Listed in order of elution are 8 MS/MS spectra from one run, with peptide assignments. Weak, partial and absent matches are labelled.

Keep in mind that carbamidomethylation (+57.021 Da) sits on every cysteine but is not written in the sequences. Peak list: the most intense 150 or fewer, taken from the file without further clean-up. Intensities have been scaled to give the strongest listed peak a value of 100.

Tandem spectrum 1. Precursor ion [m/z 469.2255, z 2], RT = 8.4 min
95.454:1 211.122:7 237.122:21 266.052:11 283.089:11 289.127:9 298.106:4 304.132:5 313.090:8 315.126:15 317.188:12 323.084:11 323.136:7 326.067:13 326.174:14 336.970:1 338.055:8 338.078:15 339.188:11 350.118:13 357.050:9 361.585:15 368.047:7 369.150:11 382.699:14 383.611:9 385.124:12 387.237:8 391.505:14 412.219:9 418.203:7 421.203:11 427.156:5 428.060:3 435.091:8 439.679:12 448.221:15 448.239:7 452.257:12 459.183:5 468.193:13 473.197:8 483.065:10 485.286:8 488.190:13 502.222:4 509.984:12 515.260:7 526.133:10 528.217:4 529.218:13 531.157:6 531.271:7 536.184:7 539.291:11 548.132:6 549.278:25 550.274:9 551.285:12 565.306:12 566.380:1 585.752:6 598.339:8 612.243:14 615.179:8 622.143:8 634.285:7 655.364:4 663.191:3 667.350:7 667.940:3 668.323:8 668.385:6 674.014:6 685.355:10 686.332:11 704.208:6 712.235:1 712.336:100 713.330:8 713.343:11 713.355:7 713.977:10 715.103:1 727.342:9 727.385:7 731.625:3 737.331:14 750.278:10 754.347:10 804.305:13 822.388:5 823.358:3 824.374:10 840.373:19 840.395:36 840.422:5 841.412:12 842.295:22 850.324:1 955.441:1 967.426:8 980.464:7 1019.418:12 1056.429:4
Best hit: PQYTMAAR
Match probability: 0.99
Fragment annotation: 712.336: y6 | 840.395: y7 | 549.278: y5 | 317.188: y3 | 713.343: y6 13C | 473.197: b4-NH3 | 448.239: y4 | 531.271: y5-H2O | 822.388: y7-H2O | 823.358: y7-NH3

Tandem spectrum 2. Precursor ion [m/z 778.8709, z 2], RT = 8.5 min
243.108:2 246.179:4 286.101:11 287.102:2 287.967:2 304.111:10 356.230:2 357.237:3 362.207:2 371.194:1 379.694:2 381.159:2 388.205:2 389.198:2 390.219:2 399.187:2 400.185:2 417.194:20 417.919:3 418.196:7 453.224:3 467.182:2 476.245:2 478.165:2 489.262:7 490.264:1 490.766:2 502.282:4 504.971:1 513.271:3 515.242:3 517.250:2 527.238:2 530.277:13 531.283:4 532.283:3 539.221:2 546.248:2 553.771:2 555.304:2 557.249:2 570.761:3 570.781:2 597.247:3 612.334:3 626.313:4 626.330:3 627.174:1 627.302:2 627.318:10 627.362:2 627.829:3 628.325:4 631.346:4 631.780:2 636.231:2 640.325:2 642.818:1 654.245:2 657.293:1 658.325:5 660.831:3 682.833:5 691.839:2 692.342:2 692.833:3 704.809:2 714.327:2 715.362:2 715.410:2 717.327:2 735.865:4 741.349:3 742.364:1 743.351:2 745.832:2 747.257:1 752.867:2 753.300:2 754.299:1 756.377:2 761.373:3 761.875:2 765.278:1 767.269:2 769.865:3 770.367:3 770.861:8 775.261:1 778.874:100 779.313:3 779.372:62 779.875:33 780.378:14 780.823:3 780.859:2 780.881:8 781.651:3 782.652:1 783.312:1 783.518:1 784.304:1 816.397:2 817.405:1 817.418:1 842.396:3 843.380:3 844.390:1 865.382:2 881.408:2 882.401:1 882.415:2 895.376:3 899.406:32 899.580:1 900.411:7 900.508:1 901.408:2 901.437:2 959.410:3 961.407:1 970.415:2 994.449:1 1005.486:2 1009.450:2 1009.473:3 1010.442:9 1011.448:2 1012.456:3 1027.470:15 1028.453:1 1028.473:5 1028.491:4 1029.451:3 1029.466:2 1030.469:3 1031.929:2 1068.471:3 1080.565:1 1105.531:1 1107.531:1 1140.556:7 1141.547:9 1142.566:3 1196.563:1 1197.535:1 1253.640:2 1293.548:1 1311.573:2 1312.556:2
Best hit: SSELIQGTN[+0.9840]HQDVK
Match probability: 0.90
Fragment annotation: 778.874: prec++ | 779.372: prec++ 13C | 779.875: prec++ 13C2 | 899.406: y8 | 417.194: b4 | 1027.470: y9 | 780.378: prec++ 13C3 | 530.277: b5 | 286.101: b3-H2O | 627.318: y11++ | 304.111: b3 | 1010.442: y9-NH3 | 900.411: y8 13C | 489.262: y4 | 418.196: b4 13C | 1140.556: y10 | 682.833: y12-H2O++ | 658.325: b6 | 1028.473: y9 13C | 502.282: a5 | 246.179: y2 | 531.283: b5 13C | 626.330: y5 | 741.349: y6 | 769.865: prec-H2O++ | 770.367: prec-H2O++ 13C | 842.396: y7 | 1012.456: y9-NH3 13C2 | 1009.473: y9-H2O | 1068.471: b10 | 640.325: b6-H2O | 1011.448: y9-NH3 13C | 816.397: b8 | 570.781: y10++ | 881.408: y8-H2O | 399.187: b4-H2O | 287.102: b3-H2O 13C | 691.839: y12++ | 715.362: b7 | 882.415: y8-H2O 13C | 901.408: y8 13C2 | 1311.573: b12 | 389.198: a4 | 692.342: y12++ 13C | 1253.640: y11 | 1293.548: b12-H2O | 817.405: b8 13C | 1196.563: b11 | 490.264: y4 13C

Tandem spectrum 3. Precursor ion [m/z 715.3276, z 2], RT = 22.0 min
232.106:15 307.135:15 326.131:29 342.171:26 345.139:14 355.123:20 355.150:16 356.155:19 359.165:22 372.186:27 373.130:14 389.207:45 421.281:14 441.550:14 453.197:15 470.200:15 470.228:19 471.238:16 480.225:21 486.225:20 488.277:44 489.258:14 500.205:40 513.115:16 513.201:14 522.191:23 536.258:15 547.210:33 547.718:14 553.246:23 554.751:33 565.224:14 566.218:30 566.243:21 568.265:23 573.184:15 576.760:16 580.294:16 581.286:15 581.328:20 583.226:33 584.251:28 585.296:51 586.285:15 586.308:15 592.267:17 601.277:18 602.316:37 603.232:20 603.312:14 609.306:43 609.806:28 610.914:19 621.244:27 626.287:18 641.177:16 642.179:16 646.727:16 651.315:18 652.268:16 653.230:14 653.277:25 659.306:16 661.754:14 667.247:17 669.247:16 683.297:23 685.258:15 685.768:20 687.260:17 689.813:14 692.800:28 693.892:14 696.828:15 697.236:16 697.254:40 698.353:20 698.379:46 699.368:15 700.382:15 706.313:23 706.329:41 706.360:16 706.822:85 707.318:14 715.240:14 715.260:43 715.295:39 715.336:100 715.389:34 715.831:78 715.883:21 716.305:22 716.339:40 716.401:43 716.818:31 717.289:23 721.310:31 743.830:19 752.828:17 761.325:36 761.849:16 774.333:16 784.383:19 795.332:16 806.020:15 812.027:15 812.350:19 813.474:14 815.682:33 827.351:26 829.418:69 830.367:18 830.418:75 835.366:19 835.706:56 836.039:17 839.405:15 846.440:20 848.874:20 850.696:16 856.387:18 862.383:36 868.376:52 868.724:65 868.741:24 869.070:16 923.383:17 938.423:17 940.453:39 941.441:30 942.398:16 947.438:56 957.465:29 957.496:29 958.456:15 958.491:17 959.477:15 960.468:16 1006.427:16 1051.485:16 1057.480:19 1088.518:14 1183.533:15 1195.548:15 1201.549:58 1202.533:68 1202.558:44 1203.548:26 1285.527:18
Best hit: no confident match

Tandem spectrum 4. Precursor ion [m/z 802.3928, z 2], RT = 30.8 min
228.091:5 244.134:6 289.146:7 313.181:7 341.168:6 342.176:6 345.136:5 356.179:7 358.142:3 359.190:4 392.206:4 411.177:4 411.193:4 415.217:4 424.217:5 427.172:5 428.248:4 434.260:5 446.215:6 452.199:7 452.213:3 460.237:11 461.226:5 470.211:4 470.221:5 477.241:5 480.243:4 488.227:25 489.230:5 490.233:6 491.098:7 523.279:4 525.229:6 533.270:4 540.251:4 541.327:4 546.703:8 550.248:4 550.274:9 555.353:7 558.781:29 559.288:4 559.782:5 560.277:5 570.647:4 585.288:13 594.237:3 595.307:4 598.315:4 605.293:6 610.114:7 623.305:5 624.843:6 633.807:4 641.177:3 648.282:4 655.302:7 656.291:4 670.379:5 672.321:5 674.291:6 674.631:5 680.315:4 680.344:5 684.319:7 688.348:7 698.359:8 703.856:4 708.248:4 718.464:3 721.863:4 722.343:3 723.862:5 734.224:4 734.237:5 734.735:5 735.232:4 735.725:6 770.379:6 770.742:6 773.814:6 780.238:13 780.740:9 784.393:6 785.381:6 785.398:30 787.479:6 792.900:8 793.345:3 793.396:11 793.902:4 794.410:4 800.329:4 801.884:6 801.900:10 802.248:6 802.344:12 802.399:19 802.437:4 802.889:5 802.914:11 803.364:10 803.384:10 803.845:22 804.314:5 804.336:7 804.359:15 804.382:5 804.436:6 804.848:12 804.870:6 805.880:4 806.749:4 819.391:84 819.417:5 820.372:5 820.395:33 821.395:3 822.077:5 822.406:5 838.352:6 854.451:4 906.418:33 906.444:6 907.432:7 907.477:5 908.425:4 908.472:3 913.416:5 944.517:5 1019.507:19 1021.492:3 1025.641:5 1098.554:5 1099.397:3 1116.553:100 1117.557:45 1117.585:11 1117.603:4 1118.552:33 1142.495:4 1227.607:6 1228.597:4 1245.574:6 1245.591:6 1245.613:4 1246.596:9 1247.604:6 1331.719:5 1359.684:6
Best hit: ASSIEPLSPGNQEFK
Match probability: 0.90
Fragment annotation: 1116.553: y10 | 819.391: y7 | 1117.557: y10 13C | 820.395: y7 13C | 1118.552: y10 13C2 | 785.398: b8 | 558.781: y10++ | 488.227: b5 | 802.399: prec++ | 1019.507: y9 | 585.288: b6 | 793.396: prec-H2O++ | 460.237: a5 | 550.274: y10-NH3++ | 698.359: b7 | 906.444: y8 | 1227.607: y11-H2O | 470.221: b5-H2O | 680.344: b7-H2O | 489.230: b5 13C | 1098.554: y10-H2O | 623.305: y11++ | 359.190: b4 | 533.270: y4-H2O | 1245.613: y11 | 648.282: y5-NH3 | 793.902: prec-H2O++ 13C | 794.410: prec-H2O++ 13C2 | 559.288: y10++ 13C | 722.343: y6 | 821.395: y7 13C2

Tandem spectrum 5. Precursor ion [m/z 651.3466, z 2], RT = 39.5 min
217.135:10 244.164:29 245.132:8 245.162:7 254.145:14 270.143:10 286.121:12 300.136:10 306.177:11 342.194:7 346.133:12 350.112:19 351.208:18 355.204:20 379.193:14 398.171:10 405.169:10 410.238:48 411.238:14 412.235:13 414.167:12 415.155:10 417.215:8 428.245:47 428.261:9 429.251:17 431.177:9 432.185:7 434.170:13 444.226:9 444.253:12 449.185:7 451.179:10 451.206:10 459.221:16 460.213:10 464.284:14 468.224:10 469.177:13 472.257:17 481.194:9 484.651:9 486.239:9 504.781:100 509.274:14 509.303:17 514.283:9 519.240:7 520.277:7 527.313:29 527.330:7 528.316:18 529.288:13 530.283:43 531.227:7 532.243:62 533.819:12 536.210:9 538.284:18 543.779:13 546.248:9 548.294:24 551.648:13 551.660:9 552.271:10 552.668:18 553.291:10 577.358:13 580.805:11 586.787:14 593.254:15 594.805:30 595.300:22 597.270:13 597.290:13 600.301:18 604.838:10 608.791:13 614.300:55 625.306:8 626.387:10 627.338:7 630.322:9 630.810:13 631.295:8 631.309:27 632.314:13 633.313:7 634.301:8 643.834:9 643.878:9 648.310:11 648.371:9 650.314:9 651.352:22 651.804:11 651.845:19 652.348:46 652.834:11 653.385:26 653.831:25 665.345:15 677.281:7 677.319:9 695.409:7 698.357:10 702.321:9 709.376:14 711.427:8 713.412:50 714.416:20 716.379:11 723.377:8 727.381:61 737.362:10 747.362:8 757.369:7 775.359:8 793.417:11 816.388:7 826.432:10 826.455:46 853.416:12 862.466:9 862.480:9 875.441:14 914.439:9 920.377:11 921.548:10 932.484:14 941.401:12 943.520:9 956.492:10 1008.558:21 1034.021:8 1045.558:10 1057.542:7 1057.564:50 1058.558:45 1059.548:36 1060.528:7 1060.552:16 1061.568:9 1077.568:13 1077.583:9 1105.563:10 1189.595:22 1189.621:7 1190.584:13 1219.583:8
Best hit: no peptide assigned

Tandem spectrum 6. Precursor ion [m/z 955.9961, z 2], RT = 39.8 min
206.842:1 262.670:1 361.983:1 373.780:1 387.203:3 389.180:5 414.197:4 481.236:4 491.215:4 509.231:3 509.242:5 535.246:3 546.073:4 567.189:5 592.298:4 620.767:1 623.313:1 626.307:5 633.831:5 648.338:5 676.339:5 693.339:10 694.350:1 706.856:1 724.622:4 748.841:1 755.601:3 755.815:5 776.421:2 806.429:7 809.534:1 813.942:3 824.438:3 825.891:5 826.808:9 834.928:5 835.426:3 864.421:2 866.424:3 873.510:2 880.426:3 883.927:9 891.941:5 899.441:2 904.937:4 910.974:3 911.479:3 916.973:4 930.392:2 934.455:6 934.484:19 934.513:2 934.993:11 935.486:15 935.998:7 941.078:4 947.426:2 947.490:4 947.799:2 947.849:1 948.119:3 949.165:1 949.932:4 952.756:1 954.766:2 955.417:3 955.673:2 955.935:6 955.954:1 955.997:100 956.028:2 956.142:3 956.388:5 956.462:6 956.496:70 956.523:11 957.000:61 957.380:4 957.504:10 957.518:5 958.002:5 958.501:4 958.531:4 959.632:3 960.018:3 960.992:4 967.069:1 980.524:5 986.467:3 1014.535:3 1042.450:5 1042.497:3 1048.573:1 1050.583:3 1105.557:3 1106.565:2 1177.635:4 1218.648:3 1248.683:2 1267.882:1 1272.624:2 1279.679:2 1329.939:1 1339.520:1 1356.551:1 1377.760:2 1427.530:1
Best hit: LEHELAIK[+43.0058]ANTLCIDK
Match probability: 0.40
Alternative assignments: anything else (prob. 0.60)
Fragment annotation: 955.997: prec++ | 693.339: b6 | 806.429: b7 | 934.455: y8 | 648.338: y5 | 834.928: y14++ | 947.490: prec-NH3++ | 491.215: b4-H2O | 481.236: a4 | 535.246: y4 | 835.426: y14++ 13C | 1105.557: y9 | 509.231: b4 | 1218.648: y10 | 1106.565: y9 13C | 899.441: y15++ | 1048.573: b9

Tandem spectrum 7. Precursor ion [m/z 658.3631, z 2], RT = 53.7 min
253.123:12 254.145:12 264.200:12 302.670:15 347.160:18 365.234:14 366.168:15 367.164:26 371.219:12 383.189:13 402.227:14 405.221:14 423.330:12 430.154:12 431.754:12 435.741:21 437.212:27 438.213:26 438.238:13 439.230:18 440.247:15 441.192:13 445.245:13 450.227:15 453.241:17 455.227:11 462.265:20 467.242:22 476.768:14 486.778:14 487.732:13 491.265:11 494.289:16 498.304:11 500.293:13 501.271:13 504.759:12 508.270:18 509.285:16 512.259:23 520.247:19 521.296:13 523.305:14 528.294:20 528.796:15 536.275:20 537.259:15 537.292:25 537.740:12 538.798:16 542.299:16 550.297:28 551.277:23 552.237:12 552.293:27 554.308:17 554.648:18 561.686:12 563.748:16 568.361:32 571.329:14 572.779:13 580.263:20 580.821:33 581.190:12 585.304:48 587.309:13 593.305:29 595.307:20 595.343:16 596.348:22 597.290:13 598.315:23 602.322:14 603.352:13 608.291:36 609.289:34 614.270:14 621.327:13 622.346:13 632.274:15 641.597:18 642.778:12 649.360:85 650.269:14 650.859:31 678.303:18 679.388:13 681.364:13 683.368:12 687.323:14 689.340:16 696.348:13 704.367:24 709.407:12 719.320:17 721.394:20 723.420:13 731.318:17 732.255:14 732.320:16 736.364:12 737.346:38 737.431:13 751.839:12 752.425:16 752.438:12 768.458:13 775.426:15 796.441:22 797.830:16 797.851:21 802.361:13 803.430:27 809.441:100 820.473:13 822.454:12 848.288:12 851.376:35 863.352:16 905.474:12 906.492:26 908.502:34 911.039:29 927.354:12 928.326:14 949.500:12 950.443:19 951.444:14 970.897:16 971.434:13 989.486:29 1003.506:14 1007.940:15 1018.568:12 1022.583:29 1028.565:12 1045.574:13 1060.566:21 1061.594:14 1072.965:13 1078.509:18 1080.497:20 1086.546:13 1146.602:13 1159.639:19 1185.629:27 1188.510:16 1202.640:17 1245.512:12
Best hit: unidentified

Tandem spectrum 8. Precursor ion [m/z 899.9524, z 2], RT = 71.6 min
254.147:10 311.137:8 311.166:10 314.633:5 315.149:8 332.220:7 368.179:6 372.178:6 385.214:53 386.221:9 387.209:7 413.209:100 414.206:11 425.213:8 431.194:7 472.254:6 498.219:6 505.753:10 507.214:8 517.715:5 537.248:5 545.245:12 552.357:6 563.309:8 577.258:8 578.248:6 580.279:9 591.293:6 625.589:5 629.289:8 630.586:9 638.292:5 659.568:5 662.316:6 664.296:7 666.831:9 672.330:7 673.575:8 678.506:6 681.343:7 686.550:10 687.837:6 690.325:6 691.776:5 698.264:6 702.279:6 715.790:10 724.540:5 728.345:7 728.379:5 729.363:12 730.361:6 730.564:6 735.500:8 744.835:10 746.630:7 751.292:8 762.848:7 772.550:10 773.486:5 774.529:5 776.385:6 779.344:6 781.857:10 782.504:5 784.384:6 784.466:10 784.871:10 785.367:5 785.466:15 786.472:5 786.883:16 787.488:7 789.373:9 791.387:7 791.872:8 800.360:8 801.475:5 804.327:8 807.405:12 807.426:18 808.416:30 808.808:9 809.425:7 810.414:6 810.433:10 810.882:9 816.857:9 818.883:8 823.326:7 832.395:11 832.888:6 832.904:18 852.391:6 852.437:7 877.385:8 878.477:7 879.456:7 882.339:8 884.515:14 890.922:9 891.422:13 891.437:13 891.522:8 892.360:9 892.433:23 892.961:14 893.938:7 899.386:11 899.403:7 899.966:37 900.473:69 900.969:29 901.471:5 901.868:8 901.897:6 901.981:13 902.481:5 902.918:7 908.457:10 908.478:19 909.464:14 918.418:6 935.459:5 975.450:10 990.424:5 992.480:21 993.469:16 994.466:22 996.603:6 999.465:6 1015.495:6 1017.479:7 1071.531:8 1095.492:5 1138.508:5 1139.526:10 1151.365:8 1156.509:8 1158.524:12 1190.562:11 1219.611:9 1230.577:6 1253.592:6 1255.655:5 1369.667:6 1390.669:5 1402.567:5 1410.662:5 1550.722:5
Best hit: AGGAGVPAFYTPTGYGTLV
Match probability: 0.85
Alternative assignments: anything else (prob. 0.15)
Fragment annotation: 413.209: b6 | 992.480: b11 | 908.478: y9 | 807.426: y8 | 891.437: b10 | 1190.562: b13 | 1071.531: y10 | 332.220: y3 | 1550.722: b17-H2O | 728.379: b9 | 1410.662: b15

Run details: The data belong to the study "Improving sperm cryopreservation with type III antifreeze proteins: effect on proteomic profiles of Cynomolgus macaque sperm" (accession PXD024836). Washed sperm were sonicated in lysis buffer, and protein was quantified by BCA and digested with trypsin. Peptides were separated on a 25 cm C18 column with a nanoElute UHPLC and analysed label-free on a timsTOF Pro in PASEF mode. The sample: organism: Macaca fascicularis; material: sperm. Cleavage enzyme: trypsin. What were the spectra measured on? timsTOF Pro.